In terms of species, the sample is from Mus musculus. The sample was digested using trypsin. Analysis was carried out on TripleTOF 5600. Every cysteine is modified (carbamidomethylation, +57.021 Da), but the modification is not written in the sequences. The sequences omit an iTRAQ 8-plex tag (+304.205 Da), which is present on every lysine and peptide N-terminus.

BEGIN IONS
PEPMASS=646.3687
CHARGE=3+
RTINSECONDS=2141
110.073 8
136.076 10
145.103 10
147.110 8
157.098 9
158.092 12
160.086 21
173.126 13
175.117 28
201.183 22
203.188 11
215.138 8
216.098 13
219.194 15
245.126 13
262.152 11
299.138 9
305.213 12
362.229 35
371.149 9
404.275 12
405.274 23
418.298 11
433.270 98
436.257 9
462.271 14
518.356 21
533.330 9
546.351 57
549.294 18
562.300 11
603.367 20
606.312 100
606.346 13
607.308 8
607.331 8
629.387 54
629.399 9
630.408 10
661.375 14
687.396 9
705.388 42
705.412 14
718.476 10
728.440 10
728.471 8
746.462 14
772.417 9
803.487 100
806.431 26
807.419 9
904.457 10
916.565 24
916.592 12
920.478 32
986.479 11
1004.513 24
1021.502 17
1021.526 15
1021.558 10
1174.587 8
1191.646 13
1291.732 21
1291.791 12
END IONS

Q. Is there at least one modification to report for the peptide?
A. No reportable modification.

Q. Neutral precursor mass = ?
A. The value is 1936.084 Da, the product of (m/z − 1.00728) and 3.

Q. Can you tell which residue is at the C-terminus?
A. Arginine, written R.

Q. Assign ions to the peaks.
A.
y1+ +R	175.117
y2+ +S	262.152
y4+ +SI	462.271
y5+ +S	549.294
y6+ +G	606.312
y7+ +V	705.388
y8+ +T	806.431
y9+ +N	920.478
y10+ +T	1021.526
y12+ +GI	1191.646
b1+ +G	362.229
b2+ +A	433.270
b3+ +L	546.351
b5+ +TV	746.462
b6+ +G	803.487
b7+ +I	916.565
y1-NH3+	158.092
y2-NH3+	245.126
y10-NH3+	1004.513
y12-NH3+	1174.587
b4-H2O+	629.387
b5-H2O+	728.471
a2+	405.274
a3+	518.356
a5+	718.476
int(LT)	215.138
int(TN)	216.098
tag ion	305.213

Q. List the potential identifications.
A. GALTVGITNTVGSSISR
Estimated confidence: 99%

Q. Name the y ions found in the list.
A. y1, y2, y4, y5, y6, y7, y8, y9, y10 and y12.

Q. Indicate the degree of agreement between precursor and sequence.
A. Since the calculated m/z is 646.3705, the error works out to -2.8 ppm.

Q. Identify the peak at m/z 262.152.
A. m/z 262.152 is assigned as y2+, that is, the last 2 residues (SR), charge 1+.